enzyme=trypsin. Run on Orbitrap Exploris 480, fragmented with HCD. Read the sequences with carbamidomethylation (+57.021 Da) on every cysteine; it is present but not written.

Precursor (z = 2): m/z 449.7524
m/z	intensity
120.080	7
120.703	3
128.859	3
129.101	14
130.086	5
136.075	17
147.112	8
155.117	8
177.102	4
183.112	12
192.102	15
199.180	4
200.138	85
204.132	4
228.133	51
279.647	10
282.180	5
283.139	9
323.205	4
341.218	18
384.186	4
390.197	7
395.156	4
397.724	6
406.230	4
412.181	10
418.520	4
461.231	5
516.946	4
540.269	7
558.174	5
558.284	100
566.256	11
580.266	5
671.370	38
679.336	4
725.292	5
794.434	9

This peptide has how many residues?
It contains 8 residues.

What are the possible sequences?
NLLPANEK
P(correct): 0.99

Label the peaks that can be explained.
y(1)-H2O (129.101), y(1)-NH3 (130.086), y(1) (147.112), a(2) (200.138), b(2) (228.133), y(5)++ (279.647), int(LPA) (282.180), int(PAN) (283.139), b(3)-H2O (323.205), b(3) (341.218), y(3) (390.197), int(PANE) (412.181), y(4) (461.231), y(5)-H2O (540.269), y(5) (558.284), y(6) (671.370)

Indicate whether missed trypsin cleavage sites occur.
None were missed.